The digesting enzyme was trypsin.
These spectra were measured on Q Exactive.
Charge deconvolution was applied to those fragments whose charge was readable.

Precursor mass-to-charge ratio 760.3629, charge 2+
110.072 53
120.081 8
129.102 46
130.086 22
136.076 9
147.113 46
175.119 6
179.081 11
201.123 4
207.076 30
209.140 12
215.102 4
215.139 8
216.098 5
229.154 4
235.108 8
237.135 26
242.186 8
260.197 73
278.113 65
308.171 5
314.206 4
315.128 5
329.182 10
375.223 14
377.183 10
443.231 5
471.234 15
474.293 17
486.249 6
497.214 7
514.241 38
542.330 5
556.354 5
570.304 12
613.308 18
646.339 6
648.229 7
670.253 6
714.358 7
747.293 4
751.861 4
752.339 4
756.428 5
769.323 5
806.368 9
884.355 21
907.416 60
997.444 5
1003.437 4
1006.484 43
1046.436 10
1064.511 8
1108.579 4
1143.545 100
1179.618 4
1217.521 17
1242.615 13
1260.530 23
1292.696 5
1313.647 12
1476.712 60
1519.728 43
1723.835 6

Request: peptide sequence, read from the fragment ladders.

The precursor, m/z 760.3629 with charge state 2+, has neutral mass 1518.711 Da.

y-ion ladder, read starting at the C-terminus, from H2O plus a proton (19.018):
y1 147.113: +128.095 = K
y2 260.197: +113.084 = L/I
y3 375.223: +115.026 = D
y4 474.293: +99.070 = V
y6 646.339: +172.046 = a gap that could be D + G
y7 806.368: +160.029 = C(+57.02)
y8 907.416: +101.048 = T
y9 1006.484: +99.068 = V
y10 1143.545: +137.061 = H
y11 1242.615: +99.070 = V
y12 1313.647: +71.032 = A
Last y -> MH+ (whole peptide): 206.07 = Y with the terminal +43.01

The b ladder begins at 1.007 (a proton) and is read from the N-terminus:
b1 207.076: +206.069 = Y with the terminal +43.01
b2 278.113: +71.037 = A
b3 377.183: +99.070 = V
b4 514.241: +137.058 = H
b5 613.308: +99.067 = V
b6 714.358: +101.050 = T
b(n) 1046.436: +332.078 = a gap (residues unknown)
b(n) 1260.530: +214.094 = a gap that could be D + V
From the final b ion to the full peptide (MH+, water subtracted): 241.18 = a gap that could be K + L/I

Combined: (+43.01)-YAVHVTC(+57.02)[172.046]VDLK. These steps give only the mass of each gap. L = Leu or Ile.

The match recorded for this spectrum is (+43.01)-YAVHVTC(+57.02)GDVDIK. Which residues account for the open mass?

GD accounts for the 172.046 gap (calc. 172.048).
Its calculated mass is 1518.714 Da, and the precursor gives 1518.711.

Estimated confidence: strong
Labelled peaks:
y1 +K: 147.113
y2 +I: 260.197
y3 +D: 375.223
y4 +V: 474.293
y6 +GD: 646.339
y7 +C(+57.02): 806.368
y8 +T: 907.416
y9 +V: 1006.484
y10 +H: 1143.545
y11 +V: 1242.615
y12 +A: 1313.647
b1 +(+43.01)-Y: 207.076
b2 +A: 278.113
b3 +V: 377.183
b4 +H: 514.241
b5 +V: 613.308
b6 +T: 714.358
b9 +C(+57.02)GD: 1046.436
b11 +VD: 1260.530
y1-H2O: 129.102
y1-NH3: 130.086
y2-H2O: 242.186
a1: 179.081
a4: 486.249
prec: 1519.728
internal-VT: 201.123
internal-VH-CO: 209.140
internal-DV: 215.102
internal-VH: 237.135
internal-AVH: 308.171
Imm-H: 110.072
Imm-Y: 136.076